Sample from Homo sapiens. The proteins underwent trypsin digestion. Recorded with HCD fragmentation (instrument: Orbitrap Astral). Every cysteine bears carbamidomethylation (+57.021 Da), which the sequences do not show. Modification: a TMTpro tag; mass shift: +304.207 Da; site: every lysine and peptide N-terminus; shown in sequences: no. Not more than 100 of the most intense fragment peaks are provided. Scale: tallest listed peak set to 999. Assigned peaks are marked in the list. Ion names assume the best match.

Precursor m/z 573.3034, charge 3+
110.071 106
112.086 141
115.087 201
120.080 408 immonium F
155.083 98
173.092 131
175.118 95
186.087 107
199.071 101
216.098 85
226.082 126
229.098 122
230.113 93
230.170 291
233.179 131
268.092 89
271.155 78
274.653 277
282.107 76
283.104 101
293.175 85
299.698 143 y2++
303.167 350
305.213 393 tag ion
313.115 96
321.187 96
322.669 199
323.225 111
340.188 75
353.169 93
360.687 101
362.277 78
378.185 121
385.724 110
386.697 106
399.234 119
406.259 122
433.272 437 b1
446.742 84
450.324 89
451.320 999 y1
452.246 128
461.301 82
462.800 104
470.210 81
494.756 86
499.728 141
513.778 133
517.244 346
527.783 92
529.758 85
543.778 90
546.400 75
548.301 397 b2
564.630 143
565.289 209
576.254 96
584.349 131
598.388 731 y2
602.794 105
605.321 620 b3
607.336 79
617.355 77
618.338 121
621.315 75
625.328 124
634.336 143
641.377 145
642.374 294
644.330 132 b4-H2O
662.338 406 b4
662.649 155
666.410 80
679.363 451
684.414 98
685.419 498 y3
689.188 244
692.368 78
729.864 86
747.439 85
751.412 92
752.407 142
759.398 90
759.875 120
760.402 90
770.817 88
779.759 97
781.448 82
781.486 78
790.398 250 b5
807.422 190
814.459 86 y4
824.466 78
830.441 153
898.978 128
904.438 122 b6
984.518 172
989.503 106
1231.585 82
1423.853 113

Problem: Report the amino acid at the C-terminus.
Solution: Lysine [K].

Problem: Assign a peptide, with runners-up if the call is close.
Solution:
1) QDGGQNESFK [0.99]

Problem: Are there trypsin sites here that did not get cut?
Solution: Missed cleavages: none.

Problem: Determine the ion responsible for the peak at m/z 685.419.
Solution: m/z 685.419 corresponds to y3, i.e. the last 3 residues (SFK), charge 1+.

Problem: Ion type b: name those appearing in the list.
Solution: b1, b2, b3, b4, b5 and b6.